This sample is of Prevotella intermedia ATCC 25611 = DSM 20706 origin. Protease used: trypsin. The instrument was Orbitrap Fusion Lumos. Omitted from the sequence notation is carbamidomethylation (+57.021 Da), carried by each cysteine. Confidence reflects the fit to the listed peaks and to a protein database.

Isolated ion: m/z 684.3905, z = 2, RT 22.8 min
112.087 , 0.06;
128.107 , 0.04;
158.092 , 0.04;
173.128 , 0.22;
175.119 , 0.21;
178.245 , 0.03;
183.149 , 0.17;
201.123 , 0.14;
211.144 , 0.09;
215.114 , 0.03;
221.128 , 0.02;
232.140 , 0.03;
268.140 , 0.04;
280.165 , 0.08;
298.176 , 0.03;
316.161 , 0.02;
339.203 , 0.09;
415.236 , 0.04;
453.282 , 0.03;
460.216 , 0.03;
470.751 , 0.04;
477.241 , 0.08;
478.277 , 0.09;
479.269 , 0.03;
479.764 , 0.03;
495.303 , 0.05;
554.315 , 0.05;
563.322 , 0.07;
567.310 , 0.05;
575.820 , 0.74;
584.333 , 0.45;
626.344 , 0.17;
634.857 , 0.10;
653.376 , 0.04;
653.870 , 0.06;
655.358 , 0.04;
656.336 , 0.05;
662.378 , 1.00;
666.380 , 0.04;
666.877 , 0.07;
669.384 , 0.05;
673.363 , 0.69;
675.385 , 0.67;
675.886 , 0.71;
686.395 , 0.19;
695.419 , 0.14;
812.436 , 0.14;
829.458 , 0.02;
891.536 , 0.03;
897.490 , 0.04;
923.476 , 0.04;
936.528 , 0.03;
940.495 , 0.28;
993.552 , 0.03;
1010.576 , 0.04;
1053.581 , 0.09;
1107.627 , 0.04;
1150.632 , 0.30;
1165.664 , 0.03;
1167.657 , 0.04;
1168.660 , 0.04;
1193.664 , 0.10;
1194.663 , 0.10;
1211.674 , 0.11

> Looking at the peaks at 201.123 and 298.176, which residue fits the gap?
Peak-to-peak difference 97.053; matches proline (P), residue mass 97.053.

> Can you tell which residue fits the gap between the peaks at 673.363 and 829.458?
The gap equals 156.095 and corresponds to arginine (R), which has a residue mass of 156.101.

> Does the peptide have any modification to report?
The answer is no.

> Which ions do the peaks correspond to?
- 112.09: R-NH3 immonium
- 158.09: y1-NH3
- 173.13: a2
- 175.12: y1
- 183.15: int. PI-CO
- 201.12: b2
- 211.14: int. PI
- 215.11: y2-NH3
- 232.14: y2
- 280.17: b3-H2O
- 298.18: b3
- 316.16: y3-NH3
- 339.20: int. PIQ
- 415.24: y8++
- 460.22: y5-NH3
- 470.75: y9-NH3++
- 477.24: y5
- 479.27: y9++
- 495.30: int. PIQR
- 575.82: y11-NH3++
- 584.33: y11++
- 626.34: y12-NH3++
- 634.86: y12++
- 655.36: y7-H2O
- 656.34: y7-NH3
- 673.36: y7
- 675.39: prec-H2O++
- 675.89: prec-H2O++ iso1
- 695.42: b6
- 812.44: y8-NH3
- 829.46: y8
- 891.54: b8
- 940.50: y9-NH3
- 1053.58: y10-NH3
- 1150.63: y11-NH3
- 1165.66: a12
- 1167.66: y11
- 1168.66: y11 iso1
- 1193.66: b12
- 1194.66: b12 iso1

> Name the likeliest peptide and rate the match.
VTPIQRPVGSTGR
Match confidence: confident, 99%

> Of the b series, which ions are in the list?
b2, b3, b6, b8 and b12.

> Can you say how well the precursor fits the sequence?
The theoretical value, m/z 684.3913, yields a relative error of -1.2 ppm.

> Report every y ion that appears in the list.
y1, y2, y5, y7, y8, y9, y11 and y12.

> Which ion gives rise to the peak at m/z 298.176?
m/z 298.176 = b3; the first 3 residues (VTP), charge 1+.